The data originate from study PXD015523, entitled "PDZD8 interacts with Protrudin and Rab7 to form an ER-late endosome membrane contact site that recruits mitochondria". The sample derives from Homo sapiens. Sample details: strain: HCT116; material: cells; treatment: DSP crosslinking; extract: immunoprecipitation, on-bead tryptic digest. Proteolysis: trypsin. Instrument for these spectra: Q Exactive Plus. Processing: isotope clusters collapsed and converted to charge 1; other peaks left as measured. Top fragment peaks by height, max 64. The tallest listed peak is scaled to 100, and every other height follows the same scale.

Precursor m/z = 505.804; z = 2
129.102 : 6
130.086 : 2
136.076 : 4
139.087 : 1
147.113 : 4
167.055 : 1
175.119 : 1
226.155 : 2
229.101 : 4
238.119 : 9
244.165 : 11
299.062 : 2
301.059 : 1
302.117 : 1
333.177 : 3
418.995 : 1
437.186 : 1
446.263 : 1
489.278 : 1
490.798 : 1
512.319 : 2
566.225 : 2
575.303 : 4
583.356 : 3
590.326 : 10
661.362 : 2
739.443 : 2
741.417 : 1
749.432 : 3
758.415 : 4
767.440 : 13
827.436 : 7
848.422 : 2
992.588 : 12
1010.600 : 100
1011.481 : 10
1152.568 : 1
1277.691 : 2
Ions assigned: {"147.113": "y1 +K", "244.165": "y2 +P", "741.417": "y7", "512.319": "b4", "583.356": "b5 +A", "767.440": "b7 +PS", "129.102": "y1-H2O", "130.086": "y1-NH3", "226.155": "y2-H2O", "749.432": "b7-H2O", "739.443": "a7", "1010.600": "prec"}
Candidates, best first:
1) LRLEAPSPK [99%]
Explained intensity: 63%; Cleavages seen: 5 of 8; Source protein: PDZ domain-containing protein 8 (PDZD8, Q8NEN9); Taxon: Homo sapiens; Precursor neutral mass: 1009.593 Da; Order not fixed by the main ion series: L1-R2, L3-E4, P6-S7